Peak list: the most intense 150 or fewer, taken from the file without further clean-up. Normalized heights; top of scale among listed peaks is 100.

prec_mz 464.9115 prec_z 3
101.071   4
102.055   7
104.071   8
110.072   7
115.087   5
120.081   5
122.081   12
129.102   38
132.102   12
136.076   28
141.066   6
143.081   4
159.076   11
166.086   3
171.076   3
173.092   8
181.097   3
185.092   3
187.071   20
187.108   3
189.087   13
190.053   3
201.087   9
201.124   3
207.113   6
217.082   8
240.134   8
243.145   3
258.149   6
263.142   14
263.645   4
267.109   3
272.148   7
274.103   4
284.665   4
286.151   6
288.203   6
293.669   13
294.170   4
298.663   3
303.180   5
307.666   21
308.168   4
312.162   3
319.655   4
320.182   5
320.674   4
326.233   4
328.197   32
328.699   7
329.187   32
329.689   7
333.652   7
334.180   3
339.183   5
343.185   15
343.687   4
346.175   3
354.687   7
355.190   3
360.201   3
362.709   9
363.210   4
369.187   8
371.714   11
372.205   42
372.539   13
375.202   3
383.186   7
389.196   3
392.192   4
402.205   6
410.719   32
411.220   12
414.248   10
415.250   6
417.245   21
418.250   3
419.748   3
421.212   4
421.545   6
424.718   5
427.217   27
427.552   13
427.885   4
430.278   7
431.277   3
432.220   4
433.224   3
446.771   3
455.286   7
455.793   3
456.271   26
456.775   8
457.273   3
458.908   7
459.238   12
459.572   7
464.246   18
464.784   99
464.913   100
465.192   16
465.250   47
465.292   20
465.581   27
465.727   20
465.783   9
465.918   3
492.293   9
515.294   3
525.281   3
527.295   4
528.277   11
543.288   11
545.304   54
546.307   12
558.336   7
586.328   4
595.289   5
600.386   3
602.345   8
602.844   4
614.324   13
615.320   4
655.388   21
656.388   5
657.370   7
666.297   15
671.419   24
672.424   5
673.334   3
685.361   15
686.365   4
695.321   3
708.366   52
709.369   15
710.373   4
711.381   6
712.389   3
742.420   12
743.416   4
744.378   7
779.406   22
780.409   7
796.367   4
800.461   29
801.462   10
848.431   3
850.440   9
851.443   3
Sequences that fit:
1. REKEAAYQERL: secure, 99%
Calculated mass: 1391.7157 Da
Matched intensity: 40%
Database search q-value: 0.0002
Protein: RNA-binding protein 25 (RBM25, P49756)
Organism: Homo sapiens
Precursor neutral mass: 1391.713 Da
Residues the ladder does not order: R1-E2
Peak identities: 101.071 -> imm(Q) | 102.055 -> imm(E) | 132.102 -> y1 | 136.076 -> imm(Y) | 263.142 -> b4-H2O++ | 263.645 -> b4-H2O++ M+1 | 272.148 -> b4++ | 286.151 -> b2 | 288.203 -> y2 | 298.663 -> b5-H2O++ | 307.666 -> b5++ | 308.168 -> b5++ M+1 | 334.180 -> b6-H2O++ | 343.185 -> b6++ | 343.687 -> b6++ M+1 | 346.175 -> y5-NH3++ | 354.687 -> y5++ | 355.190 -> y5++ M+1 | 414.248 -> b3 | 415.250 -> b3 M+1 | 417.245 -> y3 | 418.250 -> y3 M+1 | 424.718 -> b7++ | 458.908 -> p-H2O+++ | 459.238 -> p-NH3+++ | 459.572 -> p-NH3+++ M+1 | 464.913 -> p+++ | 465.250 -> p+++ M+1 | 465.581 -> p+++ M+2 | 465.918 -> p+++ M+3 | 515.294 -> a4 | 525.281 -> b4-H2O | 527.295 -> y4-H2O | 528.277 -> y4-NH3 | 543.288 -> b4 | 545.304 -> y4 | 546.307 -> y4 M+1 | 586.328 -> a5 | 614.324 -> b5 | 657.370 -> a6 | 685.361 -> b6 | 686.365 -> b6 M+1 | 708.366 -> y5 | 709.369 -> y5 M+1 | 710.373 -> y5 M+2 | 779.406 -> y6 | 780.409 -> y6 M+1 | 848.431 -> b7 | 850.440 -> y7 | 851.443 -> y7 M+1
Probably co-isolated: GESPQARAL/2 at m/z 464.75, with 187.071 -> b2 | 274.103 -> b3 | 430.278 -> y4 | 558.336 -> y5 | 655.388 -> y6 | 742.420 -> y7

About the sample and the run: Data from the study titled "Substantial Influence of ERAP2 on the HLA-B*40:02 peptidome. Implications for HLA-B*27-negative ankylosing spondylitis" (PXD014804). This sample is of Homo sapiens origin. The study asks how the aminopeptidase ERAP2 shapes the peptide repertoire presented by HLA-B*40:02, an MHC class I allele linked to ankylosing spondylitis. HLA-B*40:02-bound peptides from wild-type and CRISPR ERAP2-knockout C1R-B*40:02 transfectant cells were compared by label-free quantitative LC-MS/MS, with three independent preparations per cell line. Sample details: strain: HMy2.C1R transfected with HLA-B*40:02; material: B lymphoblastoid cells; extract: HLA class I-bound peptides (W6/32 immunoaffinity, acid elution). No enzymatic digestion preceded the measurement of these peptides. The mass spectrometer used was Q Exactive, with HCD as the fragmentation method.